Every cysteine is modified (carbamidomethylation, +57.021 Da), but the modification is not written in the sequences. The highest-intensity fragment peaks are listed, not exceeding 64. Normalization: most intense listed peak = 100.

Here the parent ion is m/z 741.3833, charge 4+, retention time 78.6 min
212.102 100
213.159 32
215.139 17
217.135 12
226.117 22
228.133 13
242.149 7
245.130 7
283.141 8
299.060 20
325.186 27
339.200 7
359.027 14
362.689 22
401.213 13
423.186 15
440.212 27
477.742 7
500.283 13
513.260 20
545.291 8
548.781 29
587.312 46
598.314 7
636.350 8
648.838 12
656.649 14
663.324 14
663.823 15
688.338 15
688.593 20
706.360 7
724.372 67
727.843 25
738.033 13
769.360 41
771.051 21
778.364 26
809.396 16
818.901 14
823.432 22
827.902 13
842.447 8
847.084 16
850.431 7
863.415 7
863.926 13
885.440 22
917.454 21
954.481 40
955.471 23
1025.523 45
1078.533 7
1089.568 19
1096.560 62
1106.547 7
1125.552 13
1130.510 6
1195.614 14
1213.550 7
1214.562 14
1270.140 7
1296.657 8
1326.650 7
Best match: VIPNLDVFRPADAEETVAAMVHSVTH[+15.9949]K [0.99]
Molecular formula: C130H208N36O41S
Matched intensity: 68%
Species: Phaeodactylum tricornutum
Measured neutral mass: 2961.504 Da
Order not shown by the fragments: V1-I2, P3-N4, F8-E15, T25-K27
Peak annotations: [(401.213, "y3"), (500.283, "y4"), (587.312, "y5"), (724.372, "y6"), (362.689, "y6 2+"), (823.432, "y7"), (954.481, "y8"), (477.742, "y8 2+"), (1025.523, "y9"), (513.260, "y9 2+"), (1096.560, "y10"), (548.781, "y10 2+"), (1195.614, "y11"), (598.314, "y11 2+"), (1296.657, "y12"), (648.838, "y12 2+"), (1106.547, "y20 2+"), (738.033, "y20 3+"), (771.051, "y21 3+"), (809.396, "y22 3+"), (1270.140, "y23 2+"), (847.084, "y23 3+"), (917.454, "y25 3+"), (688.338, "y25 4+"), (213.159, "b2"), (283.141, "y2-NH3"), (706.360, "y6-H2O"), (1078.533, "y10-H2O"), (769.360, "y14-NH3 2+"), (212.102, "int PN"), (228.133, "int NL"), (242.149, "int VAA"), (325.186, "int IPN"), (440.212, "int PNLD"), (688.593, "y25 4+ isotope")]

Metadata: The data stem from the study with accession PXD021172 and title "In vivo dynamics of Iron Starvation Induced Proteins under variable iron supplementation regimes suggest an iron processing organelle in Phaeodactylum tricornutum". Origin (species): Phaeodactylum tricornutum. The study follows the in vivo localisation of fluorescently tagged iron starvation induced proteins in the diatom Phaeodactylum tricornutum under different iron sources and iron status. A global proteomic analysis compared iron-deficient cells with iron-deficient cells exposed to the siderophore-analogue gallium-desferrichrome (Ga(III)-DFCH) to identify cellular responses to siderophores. Sample conditions: material: cells. Protein cleavage by trypsin. These spectra were measured on Q Exactive Plus.